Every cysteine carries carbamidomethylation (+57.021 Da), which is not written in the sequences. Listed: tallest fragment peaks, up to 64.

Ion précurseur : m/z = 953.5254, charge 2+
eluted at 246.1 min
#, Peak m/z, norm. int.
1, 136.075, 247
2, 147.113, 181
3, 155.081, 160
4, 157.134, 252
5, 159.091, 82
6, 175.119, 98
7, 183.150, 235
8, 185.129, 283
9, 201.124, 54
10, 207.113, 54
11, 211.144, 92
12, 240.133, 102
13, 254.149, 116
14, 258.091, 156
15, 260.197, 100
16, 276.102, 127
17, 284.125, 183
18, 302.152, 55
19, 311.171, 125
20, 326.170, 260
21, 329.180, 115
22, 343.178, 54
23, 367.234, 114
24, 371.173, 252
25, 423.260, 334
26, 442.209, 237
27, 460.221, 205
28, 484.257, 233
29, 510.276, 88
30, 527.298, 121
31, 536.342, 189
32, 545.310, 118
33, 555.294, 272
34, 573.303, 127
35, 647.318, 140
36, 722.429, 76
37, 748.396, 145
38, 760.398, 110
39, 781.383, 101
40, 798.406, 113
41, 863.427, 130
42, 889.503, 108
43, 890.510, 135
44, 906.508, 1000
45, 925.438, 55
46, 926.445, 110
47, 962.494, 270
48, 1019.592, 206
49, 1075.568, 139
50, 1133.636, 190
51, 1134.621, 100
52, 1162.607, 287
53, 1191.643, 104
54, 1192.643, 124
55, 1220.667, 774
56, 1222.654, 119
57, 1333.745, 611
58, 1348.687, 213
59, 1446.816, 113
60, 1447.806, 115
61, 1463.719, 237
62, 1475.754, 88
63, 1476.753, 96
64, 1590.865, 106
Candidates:
1. ALMGSIISNLPSWIYLK, 99%
PTMs: none
Chemical formula: C90H144N20O23S
Bonds covered: 12 of 16
Source protein: Very-long-chain 3-oxoacyl-CoA reductase (HSD17B12, Q53GQ0)
Position in protein: 276-292
Measured neutral mass: 1905.036 Da
Fragment ions: 136.075 imm. Y | 147.113 y1 | 157.134 a2 | 159.091 imm. W | 183.150 LP-CO internal | 185.129 b2 | 201.124 SI internal | 211.144 LP internal | 258.091 MGS-H2O internal | 260.197 y2 | 276.102 MGS internal | 302.152 LMG internal | 371.173 PSW internal | 423.260 y3 | 442.209 b5-H2O | 460.221 b5 | 484.257 LPSW internal | 536.342 y4 | 545.310 a6 | 555.294 b6-H2O | 573.303 b6 | 647.318 PSWIY internal | 722.429 y5 | 760.398 PSWIYL internal | 906.508 y7 | 1019.592 y8 | 1133.636 y9 | 1220.667 y10 | 1333.745 y11

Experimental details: The sample was prepared from Homo sapiens. Fragmentation mode: HCD.